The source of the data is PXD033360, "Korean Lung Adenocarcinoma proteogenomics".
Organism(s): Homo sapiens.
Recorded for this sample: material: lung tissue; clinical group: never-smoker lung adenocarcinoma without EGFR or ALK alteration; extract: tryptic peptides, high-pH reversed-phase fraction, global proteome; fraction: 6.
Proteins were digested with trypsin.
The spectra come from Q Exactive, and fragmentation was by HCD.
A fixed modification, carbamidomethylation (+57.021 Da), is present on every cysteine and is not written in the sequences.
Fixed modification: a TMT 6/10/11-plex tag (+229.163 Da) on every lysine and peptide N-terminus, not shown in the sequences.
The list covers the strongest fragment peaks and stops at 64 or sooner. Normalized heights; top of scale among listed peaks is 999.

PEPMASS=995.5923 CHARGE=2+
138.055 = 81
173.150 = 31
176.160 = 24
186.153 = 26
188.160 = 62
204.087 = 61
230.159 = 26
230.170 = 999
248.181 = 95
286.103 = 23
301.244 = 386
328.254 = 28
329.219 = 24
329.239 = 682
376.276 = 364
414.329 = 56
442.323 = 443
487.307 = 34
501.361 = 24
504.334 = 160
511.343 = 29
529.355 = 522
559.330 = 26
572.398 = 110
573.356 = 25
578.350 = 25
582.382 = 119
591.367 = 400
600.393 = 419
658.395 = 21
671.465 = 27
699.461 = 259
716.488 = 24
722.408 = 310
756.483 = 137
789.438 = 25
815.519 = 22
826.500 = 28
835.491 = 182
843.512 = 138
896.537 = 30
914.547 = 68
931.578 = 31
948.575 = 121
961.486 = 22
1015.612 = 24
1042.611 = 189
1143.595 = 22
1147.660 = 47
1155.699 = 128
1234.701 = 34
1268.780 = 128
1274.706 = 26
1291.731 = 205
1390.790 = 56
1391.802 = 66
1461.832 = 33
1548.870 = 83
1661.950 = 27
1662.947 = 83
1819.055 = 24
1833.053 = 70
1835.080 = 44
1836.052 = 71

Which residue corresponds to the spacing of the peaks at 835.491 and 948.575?
Gap of 113.084 observed, consistent with residue mass 113.084 for leucine or isoleucine (L/I).

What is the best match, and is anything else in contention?
VLSAVGSAQLLMSQK - near certain

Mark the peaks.
whole tag: 230.170
a1: 301.244
b1: 329.239
y1: 376.276
a2: 414.329
b2: 442.323
y2-NH3: 487.307
a3: 501.361
y2: 504.334
b3-H2O: 511.343
b3: 529.355
a4: 572.398
y3-H2O: 573.356
b4-H2O: 582.382
y3: 591.367
b4: 600.393
a5: 671.465
b5: 699.461
y4: 722.408
b6: 756.483
a7: 815.519
y5: 835.491
b7: 843.512
b8-H2O: 896.537
b8: 914.547
y6: 948.575
b9: 1042.611
b10: 1155.699
y9: 1234.701
b11: 1268.780
y10-NH3: 1274.706
y10: 1291.731
y11: 1390.790
y11 iso1: 1391.802
y12: 1461.832
y13: 1548.870
y14: 1661.950

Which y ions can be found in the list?
y1, y2, y3, y4, y5, y6, y9, y10, y11, y12, y13 and y14.

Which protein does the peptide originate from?
Disks large-associated protein 4 (DLGAP4, Q9Y2H0), residues 842 to 856.

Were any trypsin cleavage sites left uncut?
It has none.

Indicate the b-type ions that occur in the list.
b1, b2, b3, b4, b5, b6, b7, b8, b9, b10 and b11.